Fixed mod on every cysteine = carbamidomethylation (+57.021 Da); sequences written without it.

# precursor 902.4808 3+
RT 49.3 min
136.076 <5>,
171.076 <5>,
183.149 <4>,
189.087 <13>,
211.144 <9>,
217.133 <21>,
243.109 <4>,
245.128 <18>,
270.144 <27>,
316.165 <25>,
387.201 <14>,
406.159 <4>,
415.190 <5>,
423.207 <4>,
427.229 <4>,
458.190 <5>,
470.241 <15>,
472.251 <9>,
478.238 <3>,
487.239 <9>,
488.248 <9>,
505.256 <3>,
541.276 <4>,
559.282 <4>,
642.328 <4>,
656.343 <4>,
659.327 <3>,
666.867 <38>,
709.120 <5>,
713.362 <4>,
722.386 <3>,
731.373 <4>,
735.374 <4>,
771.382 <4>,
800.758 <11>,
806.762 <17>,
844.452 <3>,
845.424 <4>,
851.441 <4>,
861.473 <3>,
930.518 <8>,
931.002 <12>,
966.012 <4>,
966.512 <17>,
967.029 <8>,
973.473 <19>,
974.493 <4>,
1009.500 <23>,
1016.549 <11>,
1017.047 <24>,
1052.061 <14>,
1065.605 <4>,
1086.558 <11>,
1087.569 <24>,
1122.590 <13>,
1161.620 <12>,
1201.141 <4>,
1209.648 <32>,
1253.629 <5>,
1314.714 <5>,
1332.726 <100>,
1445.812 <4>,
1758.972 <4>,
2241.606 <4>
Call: TSVPFAATATANQIPIISAEHLTSHK (prob. 99%)
Theoretical neutral mass: 2704.4184 Da; Order not shown by the fragments: T1-S2, P4-F5, N12-Q13, P15-I16, S18-A19, H21-L22, T23-K26
Peaks accounted for:
y12: 1332.73
y12²⁺: 666.87
y23²⁺: 1209.65
b3-H2O: 270.14
int PFA: 316.17
y19²⁺ M+1: 1017.05
y21²⁺: 1087.57
y9: 1009.50
int PF-CO: 217.13
int PF: 245.13
y23³⁺: 806.76
y20²⁺: 1052.06
int PFAA: 387.20
y10: 1122.59
b2: 189.09
y19²⁺: 1016.55
int PFAAT: 488.25
int IP: 211.14
y4: 472.25
y17²⁺: 930.52
int TANQ: 415.19
y12-H2O: 1314.71
b2-H2O: 171.08
y7: 851.44
y18²⁺: 966.01
y16: 1758.97
int NQ: 243.11
b7-H2O: 656.34
y13: 1445.81
int ANQI: 427.23
int IP-CO: 183.15
y23-NH3²⁺: 1201.14
y6: 722.39
y15²⁺: 844.45
y9²⁺: 505.26

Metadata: Sampled organism(s): Homo sapiens. Fragmentation: HCD.